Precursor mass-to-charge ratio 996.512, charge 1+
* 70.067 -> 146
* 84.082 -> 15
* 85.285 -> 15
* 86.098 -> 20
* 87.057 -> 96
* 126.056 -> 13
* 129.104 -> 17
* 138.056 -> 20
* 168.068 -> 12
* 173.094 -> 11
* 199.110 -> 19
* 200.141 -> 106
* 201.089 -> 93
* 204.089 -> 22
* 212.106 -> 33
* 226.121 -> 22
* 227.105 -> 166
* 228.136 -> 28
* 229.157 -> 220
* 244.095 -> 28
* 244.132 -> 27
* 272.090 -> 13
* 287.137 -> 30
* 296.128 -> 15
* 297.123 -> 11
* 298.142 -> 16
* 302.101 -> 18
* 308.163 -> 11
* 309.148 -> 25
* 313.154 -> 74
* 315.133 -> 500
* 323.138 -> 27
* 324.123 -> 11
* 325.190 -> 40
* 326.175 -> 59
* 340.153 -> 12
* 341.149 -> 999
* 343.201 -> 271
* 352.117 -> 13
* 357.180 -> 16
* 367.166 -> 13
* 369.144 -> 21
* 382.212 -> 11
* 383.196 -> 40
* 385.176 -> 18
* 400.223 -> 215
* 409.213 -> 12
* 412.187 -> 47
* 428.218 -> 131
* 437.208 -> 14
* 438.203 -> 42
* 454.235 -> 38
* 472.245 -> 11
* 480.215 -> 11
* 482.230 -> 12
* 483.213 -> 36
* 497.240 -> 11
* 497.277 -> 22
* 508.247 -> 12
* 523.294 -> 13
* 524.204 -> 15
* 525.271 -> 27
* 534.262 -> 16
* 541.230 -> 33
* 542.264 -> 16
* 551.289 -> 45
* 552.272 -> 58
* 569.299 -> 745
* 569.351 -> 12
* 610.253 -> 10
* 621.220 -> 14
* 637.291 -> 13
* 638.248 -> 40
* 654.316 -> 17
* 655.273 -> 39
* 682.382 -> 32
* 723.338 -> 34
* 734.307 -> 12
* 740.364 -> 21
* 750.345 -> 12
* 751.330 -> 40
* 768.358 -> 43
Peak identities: 229.16 y2; 343.20 y3; 472.25 y4; 569.30 y5; 682.38 y6; 201.09 b2; 315.13 b3; 428.22 b4; 525.27 b5; 654.32 b6; 768.36 b7; 325.19 y3-H2O; 454.24 y4-H2O; 551.29 y5-H2O; 552.27 y5-NH3; 508.25 b5-NH3; 637.29 b6-NH3; 750.35 b7-H2O; 751.33 b7-NH3; 173.09 a2; 287.14 a3; 400.22 a4; 497.28 a5; 740.36 a7; 199.11 int PE-CO; 200.14 int NI-CO; 212.11 int NP; 227.11 int PE; 228.14 int NI; 244.10 int EN; 323.14 int PEN-H2O; 341.15 int PEN; 357.18 int ENI; 438.20 int PENP; 70.07 imm P; 86.10 imm L/I; 87.06 imm N
Proposed peptide: AENIPENPL 0.99
PTMs: none
Formula: C43H69N11O16
Monoisotopic mass: 995.4924 Da
Matched intensity: 82%
Bonds covered: 6 of 8
Neutral mass: 995.505 Da

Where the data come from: The sample was taken from Homo sapiens. Sample details: strain: HAP1; material: cultured cells; extract: HLA class I immunopeptides (W6/32 immunoprecipitation). Sample preparation did not include digestion with a protease. Instrument: Q Exactive HF; fragmentation: HCD.